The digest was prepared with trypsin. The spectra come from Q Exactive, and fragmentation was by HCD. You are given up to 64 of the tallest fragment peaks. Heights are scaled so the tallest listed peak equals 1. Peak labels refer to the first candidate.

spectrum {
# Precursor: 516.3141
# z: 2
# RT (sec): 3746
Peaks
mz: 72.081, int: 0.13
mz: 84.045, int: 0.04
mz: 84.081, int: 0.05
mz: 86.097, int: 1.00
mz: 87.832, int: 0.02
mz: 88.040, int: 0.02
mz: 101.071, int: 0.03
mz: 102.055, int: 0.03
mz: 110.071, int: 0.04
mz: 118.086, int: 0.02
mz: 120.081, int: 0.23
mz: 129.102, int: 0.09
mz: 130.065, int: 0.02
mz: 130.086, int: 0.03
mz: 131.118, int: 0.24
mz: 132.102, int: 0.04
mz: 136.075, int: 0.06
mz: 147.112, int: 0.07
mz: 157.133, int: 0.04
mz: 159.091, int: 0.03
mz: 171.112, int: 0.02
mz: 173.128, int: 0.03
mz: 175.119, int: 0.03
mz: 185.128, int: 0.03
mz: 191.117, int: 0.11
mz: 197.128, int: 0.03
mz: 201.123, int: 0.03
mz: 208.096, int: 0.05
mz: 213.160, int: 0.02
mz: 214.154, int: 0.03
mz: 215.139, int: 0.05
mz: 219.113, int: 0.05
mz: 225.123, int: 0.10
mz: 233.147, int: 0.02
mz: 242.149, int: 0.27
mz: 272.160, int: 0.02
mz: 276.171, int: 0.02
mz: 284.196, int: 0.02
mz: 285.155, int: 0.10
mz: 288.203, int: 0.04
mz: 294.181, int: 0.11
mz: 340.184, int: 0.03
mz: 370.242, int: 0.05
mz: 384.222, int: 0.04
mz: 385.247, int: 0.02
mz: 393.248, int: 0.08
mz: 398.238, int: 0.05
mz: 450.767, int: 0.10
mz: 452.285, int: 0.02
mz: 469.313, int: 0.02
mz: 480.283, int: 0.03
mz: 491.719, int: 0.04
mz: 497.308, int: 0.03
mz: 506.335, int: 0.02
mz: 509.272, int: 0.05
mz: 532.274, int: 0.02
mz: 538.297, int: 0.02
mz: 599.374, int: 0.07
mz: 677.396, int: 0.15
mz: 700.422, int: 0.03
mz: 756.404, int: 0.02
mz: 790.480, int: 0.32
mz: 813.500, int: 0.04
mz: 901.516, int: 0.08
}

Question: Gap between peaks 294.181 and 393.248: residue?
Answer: Observed difference: 99.067. Matching residue: valine (V). Residue mass: 99.068.

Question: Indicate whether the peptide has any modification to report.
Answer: The answer is no.

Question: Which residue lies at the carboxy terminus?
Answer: K = lysine.

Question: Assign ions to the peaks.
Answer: [(147.112, "y1"), (294.181, "y2"), (393.248, "y3"), (506.335, "y4"), (677.396, "y6"), (790.480, "y7"), (242.149, "b2"), (129.102, "y1-H2O"), (130.086, "y1-NH3"), (276.171, "y2-H2O"), (901.516, "y8-NH3"), (225.123, "b2-NH3"), (509.272, "b5-NH3"), (214.154, "a2"), (171.112, "int. LG"), (213.160, "int. IV"), (285.155, "int. LGN"), (384.222, "int. GNIV"), (398.238, "int. LGNI"), (72.081, "imm(V)"), (84.045, "imm(Q-NH3)"), (84.081, "imm(K-NH3)"), (86.097, "imm(L/I)"), (101.071, "imm(Q)"), (120.081, "imm(F)")]

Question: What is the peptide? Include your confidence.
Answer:
#1 LQLGNIVFK (0.99)

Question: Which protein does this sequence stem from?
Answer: Myosin-11 (MYH11, P35749), residues 354 to 362 (other genes whose proteins hold it: 1).

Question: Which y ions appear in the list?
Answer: y1, y2, y3, y4, y6 and y7.